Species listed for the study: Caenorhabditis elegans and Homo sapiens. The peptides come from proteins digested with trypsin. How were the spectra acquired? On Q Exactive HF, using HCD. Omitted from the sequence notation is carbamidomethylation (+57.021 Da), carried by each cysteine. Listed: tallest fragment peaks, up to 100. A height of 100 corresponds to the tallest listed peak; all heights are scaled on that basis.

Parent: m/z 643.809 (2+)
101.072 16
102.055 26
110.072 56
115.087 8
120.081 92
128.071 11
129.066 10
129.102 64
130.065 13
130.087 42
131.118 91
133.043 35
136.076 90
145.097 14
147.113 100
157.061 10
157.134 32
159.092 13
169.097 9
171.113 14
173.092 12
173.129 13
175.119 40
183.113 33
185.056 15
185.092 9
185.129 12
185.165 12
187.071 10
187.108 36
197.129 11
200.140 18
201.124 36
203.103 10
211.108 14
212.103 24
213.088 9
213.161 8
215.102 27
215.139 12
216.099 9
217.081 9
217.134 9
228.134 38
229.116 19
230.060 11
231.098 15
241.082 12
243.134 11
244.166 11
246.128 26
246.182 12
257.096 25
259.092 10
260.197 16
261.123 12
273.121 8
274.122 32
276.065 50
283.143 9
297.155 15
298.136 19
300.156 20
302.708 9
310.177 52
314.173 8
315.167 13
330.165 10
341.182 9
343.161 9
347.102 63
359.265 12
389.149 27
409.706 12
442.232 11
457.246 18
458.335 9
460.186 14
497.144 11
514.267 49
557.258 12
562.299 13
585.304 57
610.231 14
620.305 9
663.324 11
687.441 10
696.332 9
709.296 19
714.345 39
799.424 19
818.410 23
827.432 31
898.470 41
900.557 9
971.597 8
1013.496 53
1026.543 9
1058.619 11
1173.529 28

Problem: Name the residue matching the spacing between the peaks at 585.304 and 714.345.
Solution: Gap of 129.041 observed, consistent with residue mass 129.043 for glutamate (E).

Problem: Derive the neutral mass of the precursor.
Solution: Evaluating 2 × (m/z − 1.00728) gives 1285.603 Da.

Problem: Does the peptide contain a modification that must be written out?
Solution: Modifications to report: none.

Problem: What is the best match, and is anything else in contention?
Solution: ICDALEAGFYK (prob. 99%)

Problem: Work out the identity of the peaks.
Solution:
- 102.055: imm. E
- 120.081: imm. F
- 129.102: y1-H2O+
- 130.087: y1-NH3+
- 133.043: imm. C(cam)
- 136.076: imm. Y
- 147.113: y1+
- 246.128: a2+
- 274.122: b2+
- 300.156: internal-DAL
- 310.177: y2+
- 314.173: internal-ALE
- 347.102: internal-CDA
- 389.149: b3+
- 457.246: y3+
- 460.186: b4+
- 514.267: y4+
- 585.304: y5+
- 696.332: y6-H2O+
- 714.345: y6+
- 827.432: y7+
- 898.470: y8+
- 1013.496: y9+
- 1173.529: y10+